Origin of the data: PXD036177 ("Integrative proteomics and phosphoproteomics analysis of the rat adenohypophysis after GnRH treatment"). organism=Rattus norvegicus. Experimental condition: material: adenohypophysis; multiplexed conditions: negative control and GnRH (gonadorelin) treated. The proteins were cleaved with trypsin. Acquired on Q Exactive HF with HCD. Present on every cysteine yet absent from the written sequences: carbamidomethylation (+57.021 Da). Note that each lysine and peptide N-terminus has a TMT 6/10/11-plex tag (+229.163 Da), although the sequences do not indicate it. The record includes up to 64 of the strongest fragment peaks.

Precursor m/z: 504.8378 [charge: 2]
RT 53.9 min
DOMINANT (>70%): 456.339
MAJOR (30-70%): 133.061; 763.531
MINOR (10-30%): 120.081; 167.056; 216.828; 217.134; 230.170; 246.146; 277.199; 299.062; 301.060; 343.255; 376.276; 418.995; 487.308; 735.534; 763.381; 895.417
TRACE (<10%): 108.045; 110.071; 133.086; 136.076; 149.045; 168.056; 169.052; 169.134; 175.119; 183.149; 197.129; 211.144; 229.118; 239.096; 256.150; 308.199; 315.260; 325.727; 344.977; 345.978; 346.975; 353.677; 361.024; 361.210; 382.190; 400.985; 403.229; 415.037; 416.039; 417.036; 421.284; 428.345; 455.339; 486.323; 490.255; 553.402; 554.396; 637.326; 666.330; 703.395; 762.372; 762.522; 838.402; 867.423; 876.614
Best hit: LLPPLNL (likely)
Ions assigned: 456.339 is b2 | 763.531 is b5 | 343.255 is b1 | 735.534 is a5 | 230.170 is intact tag | 246.146 is y2 | 553.402 is b3 | 229.118 is y2-NH3 | 315.260 is a1 | 308.199 is int. LPP | 428.345 is a2 | 421.284 is int. LPPL